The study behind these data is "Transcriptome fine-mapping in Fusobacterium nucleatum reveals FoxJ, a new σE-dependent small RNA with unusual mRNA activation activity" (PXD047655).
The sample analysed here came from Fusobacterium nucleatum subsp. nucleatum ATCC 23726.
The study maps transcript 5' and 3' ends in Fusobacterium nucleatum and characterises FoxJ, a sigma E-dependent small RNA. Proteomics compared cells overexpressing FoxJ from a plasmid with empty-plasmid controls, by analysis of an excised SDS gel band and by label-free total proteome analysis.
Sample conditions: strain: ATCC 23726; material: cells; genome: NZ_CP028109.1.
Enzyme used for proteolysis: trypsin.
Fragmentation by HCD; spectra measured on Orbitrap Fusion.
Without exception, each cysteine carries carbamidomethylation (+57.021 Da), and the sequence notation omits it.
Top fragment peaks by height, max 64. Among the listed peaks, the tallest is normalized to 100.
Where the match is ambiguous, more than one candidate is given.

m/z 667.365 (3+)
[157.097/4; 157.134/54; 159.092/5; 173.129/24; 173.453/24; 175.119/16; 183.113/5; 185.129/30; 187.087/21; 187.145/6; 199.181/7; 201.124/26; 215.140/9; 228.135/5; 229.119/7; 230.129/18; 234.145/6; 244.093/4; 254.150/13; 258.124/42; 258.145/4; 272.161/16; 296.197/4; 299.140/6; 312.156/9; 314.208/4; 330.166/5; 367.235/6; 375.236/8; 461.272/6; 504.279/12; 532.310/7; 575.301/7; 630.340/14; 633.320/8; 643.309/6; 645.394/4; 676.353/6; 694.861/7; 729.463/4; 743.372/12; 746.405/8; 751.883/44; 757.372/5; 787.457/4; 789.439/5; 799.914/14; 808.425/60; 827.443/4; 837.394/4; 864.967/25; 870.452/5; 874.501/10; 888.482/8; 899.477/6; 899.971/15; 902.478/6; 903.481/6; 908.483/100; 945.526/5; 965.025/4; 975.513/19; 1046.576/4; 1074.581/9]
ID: ALSILNENRDKLEEVTR - very high
Modified residues: none
Formula: C84H146N26O30
Share of listed intensity explained: 67%
From protein: ATP-dependent zinc metalloprotease FtsH (hflB, D5RDE4)
Protein's organism: Fusobacterium nucleatum
Residues the ladder does not order: N8-D10, V15-T16
Peak labels: y15²⁺ (908.483), y13²⁺ (808.425), a2 (157.134), y12²⁺ (751.883), b2 (185.129), int. LS (201.124), y14²⁺ (864.967), int. LS-CO (173.129), b3 (272.161), y1 (175.119), y15-NH3²⁺ (899.971), y13-NH3²⁺ (799.914), y10²⁺ (630.340), b3-H2O (254.150), y12-NH3²⁺ (743.372), y4 (504.279), y7 (874.501), int. EVT-H2O (312.156), y3 (375.236), y5 (633.320), y6 (746.405), int. EV (229.119), y11²⁺ (694.861), b4-H2O (367.235), y15-H2O²⁺ (899.477), int. LN (228.135), int. EVT (330.166), int. LS-H2O (183.113), y16²⁺ (965.025), int. LSI-H2O (296.197), int. LSI (314.208), int. NE (244.093)